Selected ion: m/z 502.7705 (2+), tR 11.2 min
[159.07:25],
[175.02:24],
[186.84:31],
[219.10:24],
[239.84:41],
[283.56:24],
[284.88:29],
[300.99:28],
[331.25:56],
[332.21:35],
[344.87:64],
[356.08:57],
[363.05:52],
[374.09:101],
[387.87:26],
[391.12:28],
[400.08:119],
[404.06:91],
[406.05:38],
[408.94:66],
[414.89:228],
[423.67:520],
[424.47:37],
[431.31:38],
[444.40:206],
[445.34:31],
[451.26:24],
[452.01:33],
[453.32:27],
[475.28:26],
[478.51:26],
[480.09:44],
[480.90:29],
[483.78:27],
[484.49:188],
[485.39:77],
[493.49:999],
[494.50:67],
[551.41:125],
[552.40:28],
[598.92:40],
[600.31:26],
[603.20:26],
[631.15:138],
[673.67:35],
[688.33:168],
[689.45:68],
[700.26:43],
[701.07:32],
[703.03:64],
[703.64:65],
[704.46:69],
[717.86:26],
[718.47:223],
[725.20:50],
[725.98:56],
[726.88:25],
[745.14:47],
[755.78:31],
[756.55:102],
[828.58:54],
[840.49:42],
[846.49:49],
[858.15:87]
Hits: {"SAQSGTAAALK": "99%"}
Modified residues: none | Mass error: -3.4 ppm | Backbone bonds with an ion: 7 of 10 | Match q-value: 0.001 | Taxon: Desulfovibrio falkowii | Measured neutral mass: 1003.526 Da | Order not fixed by the main ion series: S1-A2, G5-A7
Ions assigned:
[159.07:25] (b2),
[175.02:24] (?),
[186.84:31] (?),
[219.10:24] (?),
[239.84:41] (?),
[283.56:24] (?),
[284.88:29] (?),
[300.99:28] (?),
[331.25:56] (y3),
[332.21:35] (?),
[344.87:64] (?),
[356.08:57] (b4-H2O),
[363.05:52] (?),
[374.09:101] (b4),
[387.87:26] (?),
[391.12:28] (?),
[400.08:119] (?),
[404.06:91] (?),
[406.05:38] (?),
[408.94:66] (?),
[414.89:228] (y9-H2O^2),
[423.67:520] (y9^2),
[424.47:37] (?),
[431.31:38] (?),
[444.40:206] (?),
[445.34:31] (?),
[451.26:24] (?),
[452.01:33] (?),
[453.32:27] (?),
[475.28:26] (?),
[478.51:26] (?),
[480.09:44] (?),
[480.90:29] (?),
[483.78:27] (?),
[484.49:188] (?),
[485.39:77] (?),
[493.49:999] (parent-H2O^2),
[494.50:67] (?),
[551.41:125] (?),
[552.40:28] (?),
[598.92:40] (?),
[600.31:26] (?),
[603.20:26] (b7),
[631.15:138] (y7),
[673.67:35] (?),
[688.33:168] (?),
[689.45:68] (?),
[700.26:43] (y8-H2O),
[701.07:32] (?),
[703.03:64] (?),
[703.64:65] (?),
[704.46:69] (?),
[717.86:26] (?),
[718.47:223] (y8),
[725.20:50] (?),
[725.98:56] (?),
[726.88:25] (?),
[745.14:47] (b9),
[755.78:31] (?),
[756.55:102] (?),
[828.58:54] (?),
[840.49:42] (?),
[846.49:49] (y9),
[858.15:87] (b10)

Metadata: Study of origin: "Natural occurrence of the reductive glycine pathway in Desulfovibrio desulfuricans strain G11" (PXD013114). The sample under study is from Desulfovibrio falkowii. Experimental condition: strain: G11 (DSM 7057); material: cells; medium: heterotrophic (acetate/H2/CO2/sulphate); time: late exponential phase. The digesting enzyme was trypsin. The mass spectrometer used was LTQ Orbitrap, with CID as the fragmentation method. Fragment m/z values are accurate only to about 0.5.